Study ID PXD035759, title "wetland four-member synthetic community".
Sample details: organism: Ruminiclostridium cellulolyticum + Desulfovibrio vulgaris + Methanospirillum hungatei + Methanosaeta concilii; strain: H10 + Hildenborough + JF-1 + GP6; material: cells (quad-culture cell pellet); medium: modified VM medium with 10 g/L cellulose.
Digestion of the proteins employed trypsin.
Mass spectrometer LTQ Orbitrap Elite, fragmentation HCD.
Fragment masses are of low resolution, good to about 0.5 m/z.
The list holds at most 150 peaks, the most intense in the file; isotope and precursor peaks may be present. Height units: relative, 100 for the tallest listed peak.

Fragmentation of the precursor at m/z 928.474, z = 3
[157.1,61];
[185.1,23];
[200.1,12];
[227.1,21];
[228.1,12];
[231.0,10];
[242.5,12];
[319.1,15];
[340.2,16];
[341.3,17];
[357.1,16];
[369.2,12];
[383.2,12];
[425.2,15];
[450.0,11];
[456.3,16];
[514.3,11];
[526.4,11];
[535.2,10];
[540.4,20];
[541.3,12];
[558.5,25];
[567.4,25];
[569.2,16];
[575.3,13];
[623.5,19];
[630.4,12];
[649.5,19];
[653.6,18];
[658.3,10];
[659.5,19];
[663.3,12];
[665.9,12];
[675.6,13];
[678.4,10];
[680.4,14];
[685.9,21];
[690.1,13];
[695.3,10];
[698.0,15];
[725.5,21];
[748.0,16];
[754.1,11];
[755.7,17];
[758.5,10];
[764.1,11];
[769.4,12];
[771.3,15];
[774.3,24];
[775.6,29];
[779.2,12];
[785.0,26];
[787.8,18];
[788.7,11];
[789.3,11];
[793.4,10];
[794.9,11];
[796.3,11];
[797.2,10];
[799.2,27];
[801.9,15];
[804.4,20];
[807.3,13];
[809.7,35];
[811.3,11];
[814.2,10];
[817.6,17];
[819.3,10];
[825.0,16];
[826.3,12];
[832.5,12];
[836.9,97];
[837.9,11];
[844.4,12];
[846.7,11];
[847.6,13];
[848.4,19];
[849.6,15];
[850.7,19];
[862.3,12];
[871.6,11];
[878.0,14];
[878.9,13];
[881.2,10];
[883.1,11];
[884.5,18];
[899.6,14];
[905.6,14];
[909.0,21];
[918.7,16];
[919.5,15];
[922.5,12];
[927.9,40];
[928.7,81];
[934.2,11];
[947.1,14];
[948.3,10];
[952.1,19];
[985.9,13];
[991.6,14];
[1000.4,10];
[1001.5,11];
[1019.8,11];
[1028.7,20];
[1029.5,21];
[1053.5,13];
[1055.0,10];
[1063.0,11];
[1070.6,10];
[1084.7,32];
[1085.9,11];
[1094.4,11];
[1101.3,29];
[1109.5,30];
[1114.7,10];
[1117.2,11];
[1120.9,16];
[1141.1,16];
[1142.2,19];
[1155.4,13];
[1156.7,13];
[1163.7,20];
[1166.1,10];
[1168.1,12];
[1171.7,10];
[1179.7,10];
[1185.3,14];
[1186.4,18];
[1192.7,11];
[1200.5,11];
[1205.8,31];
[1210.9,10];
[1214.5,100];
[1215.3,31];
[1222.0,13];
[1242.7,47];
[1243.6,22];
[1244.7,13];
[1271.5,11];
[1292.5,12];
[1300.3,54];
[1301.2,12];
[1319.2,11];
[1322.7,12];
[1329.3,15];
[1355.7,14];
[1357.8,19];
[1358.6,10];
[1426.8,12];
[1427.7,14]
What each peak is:
y6 558.5
y7 659.5
y8 758.5
y13 1242.7
y14 1355.7
y15 1426.8
y17^2 836.9
y24^2 1214.5
y26^2 1300.3
b2 185.1
b6 567.4
b13 1357.8
b18^2 905.6
b27^2 1319.2
a2 157.1
y13 iso1 1243.6
b13 iso1 1358.6
Best hit: AIGDPLSIDTKFVALGD(-h2o)NDTVTPAADGK (20%); or AIGDPLSIDTKFVALGDND(-h2o)TVTPAADGK (10%)